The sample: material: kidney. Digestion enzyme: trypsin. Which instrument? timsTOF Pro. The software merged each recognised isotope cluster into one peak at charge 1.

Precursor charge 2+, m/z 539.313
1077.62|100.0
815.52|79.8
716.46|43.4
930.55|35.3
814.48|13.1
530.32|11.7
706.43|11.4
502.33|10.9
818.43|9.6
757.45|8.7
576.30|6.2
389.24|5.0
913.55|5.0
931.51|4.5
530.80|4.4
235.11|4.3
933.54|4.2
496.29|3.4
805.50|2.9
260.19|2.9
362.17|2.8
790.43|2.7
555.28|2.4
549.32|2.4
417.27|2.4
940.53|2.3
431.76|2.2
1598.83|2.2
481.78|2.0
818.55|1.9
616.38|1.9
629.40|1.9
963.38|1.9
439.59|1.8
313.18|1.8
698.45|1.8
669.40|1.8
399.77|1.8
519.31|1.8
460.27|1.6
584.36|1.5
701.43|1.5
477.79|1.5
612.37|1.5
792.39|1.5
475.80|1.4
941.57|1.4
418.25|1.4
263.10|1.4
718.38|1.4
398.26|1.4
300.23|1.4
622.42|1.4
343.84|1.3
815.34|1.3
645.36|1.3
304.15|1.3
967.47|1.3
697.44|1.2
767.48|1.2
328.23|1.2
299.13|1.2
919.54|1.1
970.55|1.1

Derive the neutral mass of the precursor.
From (m/z − 1.00728) × 2 we get 1076.611 Da.

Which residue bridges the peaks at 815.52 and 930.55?
Spacing 115.03 -> aspartate (D), residue mass 115.03.

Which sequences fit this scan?
  FDVK[hydroxyisobutyryl]IEIK | strong

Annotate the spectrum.
a2: 235.11
y2: 260.19
b2: 263.10
internal-K[hydroxyisobutyryl]I-CO: 300.23
internal-K[hydroxyisobutyryl]I: 328.23
b3: 362.17
y3: 389.24
y4: 502.33
precursor-H2O++: 530.32
precursor-NH3++: 530.80
b4: 576.30
y5-H2O: 698.45
y5: 716.46
a6: 790.43
y6: 815.52
b6: 818.43
y7: 930.55
b7: 931.51
precursor: 1077.62

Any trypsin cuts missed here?
None were missed.

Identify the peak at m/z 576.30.
The identity of the m/z 576.30 peak is b4: the first 4 residues (FDVK), charge 1+.

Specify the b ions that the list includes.
b2, b3, b4, b6 and b7.